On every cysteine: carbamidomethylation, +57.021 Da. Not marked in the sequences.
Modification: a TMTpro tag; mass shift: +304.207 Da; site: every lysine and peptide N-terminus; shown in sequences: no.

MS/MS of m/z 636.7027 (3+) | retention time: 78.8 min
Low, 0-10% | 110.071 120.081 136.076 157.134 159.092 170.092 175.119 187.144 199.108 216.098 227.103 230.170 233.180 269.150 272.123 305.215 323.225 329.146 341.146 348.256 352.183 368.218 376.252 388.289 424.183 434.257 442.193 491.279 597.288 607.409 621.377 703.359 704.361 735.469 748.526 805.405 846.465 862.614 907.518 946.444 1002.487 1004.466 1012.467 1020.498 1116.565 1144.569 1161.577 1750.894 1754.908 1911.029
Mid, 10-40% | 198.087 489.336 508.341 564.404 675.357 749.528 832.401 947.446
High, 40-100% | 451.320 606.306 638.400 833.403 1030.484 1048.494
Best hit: EGDPENTLLALK
Est. probability: 0.99
Monoisotopic mass: 1907.0861 Da | Precursor mass error: +0.1 ppm | Matched intensity: 33% | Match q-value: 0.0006 | Residues the ladder does not order: T7-L8, L9-A10
Fragment ions: 606.306 [b3] | 451.320 [y1] | 564.404 [y2] | 832.401 [b5] | 341.146 [internal PEN] | 305.215 [cleaved tag] | 748.526 [y4] | 434.257 [b1] | 946.444 [b6] | 491.279 [b2] | 442.193 [internal PENT] | 703.359 [b4]

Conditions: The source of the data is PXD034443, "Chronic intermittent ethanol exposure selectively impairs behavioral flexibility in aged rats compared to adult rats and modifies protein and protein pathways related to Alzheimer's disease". The sample originates from Rattus norvegicus. Experimental condition: material: hippocampus; time: young adult (8 weeks old at start); tmt mix: ethanol gavage and water gavage rats; fraction: 22. Digestion of the proteins employed trypsin. Mass spectrometer used: Q Exactive HF.